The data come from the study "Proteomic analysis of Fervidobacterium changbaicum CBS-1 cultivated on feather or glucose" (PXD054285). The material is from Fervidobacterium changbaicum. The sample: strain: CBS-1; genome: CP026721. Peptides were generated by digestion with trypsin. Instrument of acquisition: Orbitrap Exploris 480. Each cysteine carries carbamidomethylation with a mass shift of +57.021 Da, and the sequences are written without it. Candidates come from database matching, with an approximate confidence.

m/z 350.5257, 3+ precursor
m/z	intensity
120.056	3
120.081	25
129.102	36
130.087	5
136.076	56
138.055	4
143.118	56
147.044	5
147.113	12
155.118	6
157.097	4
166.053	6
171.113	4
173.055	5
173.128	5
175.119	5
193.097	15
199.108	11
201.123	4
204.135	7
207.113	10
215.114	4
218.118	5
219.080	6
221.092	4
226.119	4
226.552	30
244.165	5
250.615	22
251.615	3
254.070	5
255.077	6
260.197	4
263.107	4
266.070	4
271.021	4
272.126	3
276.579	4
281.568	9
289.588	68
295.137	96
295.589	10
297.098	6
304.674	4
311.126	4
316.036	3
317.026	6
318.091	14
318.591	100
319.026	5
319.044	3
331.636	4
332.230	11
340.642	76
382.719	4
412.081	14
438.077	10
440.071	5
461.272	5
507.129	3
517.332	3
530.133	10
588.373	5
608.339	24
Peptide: GLDGVFEKGK, 0.99
PTMs: none | Theoretical neutral mass: 1048.5553 Da | Precursor mass error: -0.0 ppm | Matched intensity: 21% | Bond coverage: 7 of 9 | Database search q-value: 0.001 | From protein: D-lysine 5,6-aminomutase subunit alpha (CBS1_00010, A0ABX5QUD7) | Location: 497-506 | Species: Fervidobacterium changbaicum | Observed mass: 1048.555 Da
Peak identities:
- 120.081: Imm-F
- 129.102: y1-H2O
- 130.087: y1-NH3
- 143.118: a2
- 147.113: y1
- 171.113: b2
- 204.135: y2
- 304.674: y5++
- 332.230: y3
- 382.719: y7++
- 461.272: y4
- 608.339: y5